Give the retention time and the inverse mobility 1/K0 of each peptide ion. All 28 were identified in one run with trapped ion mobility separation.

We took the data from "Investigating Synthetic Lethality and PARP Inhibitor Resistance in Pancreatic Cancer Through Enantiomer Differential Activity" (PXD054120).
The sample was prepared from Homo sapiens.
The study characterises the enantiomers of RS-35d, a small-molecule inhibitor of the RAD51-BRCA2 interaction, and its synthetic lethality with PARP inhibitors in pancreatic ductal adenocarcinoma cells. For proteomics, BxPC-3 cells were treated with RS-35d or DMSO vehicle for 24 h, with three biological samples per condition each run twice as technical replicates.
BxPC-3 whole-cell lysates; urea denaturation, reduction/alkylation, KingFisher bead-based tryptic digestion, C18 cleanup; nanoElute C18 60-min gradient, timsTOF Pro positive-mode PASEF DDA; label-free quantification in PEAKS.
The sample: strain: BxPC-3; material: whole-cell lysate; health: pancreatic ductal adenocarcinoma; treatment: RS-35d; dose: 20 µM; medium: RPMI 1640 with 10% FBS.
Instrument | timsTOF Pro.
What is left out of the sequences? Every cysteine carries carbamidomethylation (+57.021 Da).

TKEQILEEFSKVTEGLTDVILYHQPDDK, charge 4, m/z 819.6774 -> 1/K0 1.026, RT 56.5 min
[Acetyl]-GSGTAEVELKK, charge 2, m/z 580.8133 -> 1/K0 0.918, RT 15.9 min
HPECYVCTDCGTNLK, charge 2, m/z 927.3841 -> 1/K0 1.109, RT 20.7 min
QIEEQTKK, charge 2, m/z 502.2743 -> 1/K0 0.822, RT 6.9 min
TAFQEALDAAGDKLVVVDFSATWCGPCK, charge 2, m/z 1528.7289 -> 1/K0 1.408, RT 58.5 min
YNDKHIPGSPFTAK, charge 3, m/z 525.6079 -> 1/K0 0.819, RT 21.1 min
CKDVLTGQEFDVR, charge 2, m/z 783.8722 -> 1/K0 1.036, RT 28.3 min
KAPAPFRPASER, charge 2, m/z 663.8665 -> 1/K0 0.942, RT 13.1 min
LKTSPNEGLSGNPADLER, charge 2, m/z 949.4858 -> 1/K0 1.151, RT 25.2 min
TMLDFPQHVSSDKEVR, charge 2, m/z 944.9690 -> 1/K0 1.135, RT 27.0 min
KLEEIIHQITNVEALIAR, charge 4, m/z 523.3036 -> 1/K0 0.839, RT 50.8 min
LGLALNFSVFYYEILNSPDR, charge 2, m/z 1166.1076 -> 1/K0 1.286, RT 59.1 min
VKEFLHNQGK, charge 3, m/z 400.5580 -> 1/K0 0.729, RT 11.5 min
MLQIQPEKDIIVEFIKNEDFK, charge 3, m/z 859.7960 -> 1/K0 1.047, RT 50.2 min
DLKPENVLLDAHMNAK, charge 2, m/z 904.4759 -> 1/K0 1.133, RT 32.9 min
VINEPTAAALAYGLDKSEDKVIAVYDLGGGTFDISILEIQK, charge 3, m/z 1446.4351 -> 1/K0 1.391, RT 58.8 min
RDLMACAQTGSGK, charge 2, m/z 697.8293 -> 1/K0 0.967, RT 16.0 min
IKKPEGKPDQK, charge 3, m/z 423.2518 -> 1/K0 0.762, RT 6.9 min
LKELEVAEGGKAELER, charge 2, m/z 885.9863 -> 1/K0 1.218, RT 24.2 min
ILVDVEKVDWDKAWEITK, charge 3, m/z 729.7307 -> 1/K0 0.953, RT 44.2 min
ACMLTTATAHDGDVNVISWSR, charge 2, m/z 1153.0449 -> 1/K0 1.276, RT 37.3 min
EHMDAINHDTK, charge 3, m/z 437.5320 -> 1/K0 0.751, RT 8.1 min
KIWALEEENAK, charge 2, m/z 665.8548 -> 1/K0 0.974, RT 24.9 min
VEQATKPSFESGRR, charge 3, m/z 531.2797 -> 1/K0 0.806, RT 13.3 min
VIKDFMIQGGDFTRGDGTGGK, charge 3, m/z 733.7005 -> 1/K0 0.969, RT 31.5 min
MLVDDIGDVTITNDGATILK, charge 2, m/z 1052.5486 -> 1/K0 1.236, RT 58.4 min
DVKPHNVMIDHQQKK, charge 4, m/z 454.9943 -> 1/K0 0.787, RT 12.1 min
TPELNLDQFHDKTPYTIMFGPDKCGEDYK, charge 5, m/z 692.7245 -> 1/K0 0.969, RT 41.6 min